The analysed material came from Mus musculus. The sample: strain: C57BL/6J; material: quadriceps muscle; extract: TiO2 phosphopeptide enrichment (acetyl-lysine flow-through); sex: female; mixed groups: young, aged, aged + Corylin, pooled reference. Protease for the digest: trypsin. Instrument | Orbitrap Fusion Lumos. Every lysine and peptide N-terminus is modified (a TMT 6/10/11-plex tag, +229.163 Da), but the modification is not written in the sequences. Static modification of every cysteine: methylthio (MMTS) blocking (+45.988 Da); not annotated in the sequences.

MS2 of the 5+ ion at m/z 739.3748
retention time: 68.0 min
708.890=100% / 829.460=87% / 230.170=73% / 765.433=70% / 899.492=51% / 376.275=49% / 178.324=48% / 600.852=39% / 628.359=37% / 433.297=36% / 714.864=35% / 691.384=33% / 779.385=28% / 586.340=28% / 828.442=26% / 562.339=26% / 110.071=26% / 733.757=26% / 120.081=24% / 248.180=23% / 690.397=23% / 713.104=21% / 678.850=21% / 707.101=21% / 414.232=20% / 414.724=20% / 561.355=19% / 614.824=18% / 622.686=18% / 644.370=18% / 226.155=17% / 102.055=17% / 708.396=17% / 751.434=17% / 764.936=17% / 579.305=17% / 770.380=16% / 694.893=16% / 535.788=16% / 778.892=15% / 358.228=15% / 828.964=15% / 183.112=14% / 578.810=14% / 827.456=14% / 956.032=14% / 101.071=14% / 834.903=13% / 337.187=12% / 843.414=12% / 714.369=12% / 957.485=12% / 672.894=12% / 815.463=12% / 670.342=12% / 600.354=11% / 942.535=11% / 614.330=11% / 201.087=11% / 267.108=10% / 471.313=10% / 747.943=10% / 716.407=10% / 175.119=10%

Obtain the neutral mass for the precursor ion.
Mass (neutral) 3691.838 Da, computed as (m/z − 1.00728) × 5.

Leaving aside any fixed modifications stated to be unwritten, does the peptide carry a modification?
Yes, the following: phosphorylation on S7.

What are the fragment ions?
imm. Q = 101.07 | imm. E = 102.06 | imm. H = 110.07 | cleaved tag = 230.17 | y4-H2O 2+ = 337.19 | b1 = 358.23 | y1 = 376.28 | y5 2+ = 414.72 | y2 = 433.30 | b2 = 471.31 | y7 2+ = 535.79 | y3 = 562.34 | y8 2+ = 579.31 | b3 = 600.35 | y9 2+ = 614.82 | y10-H2O 2+ = 670.34 | y4 = 691.38 | y11 2+ = 714.86 | y12-H2O 2+ = 770.38 | y12 2+ = 779.39 | b10-H3PO4 2+ = 827.46 | y5 = 828.44 | y13-H2O 2+ = 834.90 | y6 = 957.49

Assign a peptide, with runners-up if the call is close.
QIEQEKS[+79.9663]ELQAALEEAEASLEHEEGK
Estimated confidence: 0.95

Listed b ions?
b1, b2 and b3.

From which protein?
Myosin-1 (Myh1, Q5SX40), residues 1539 to 1564.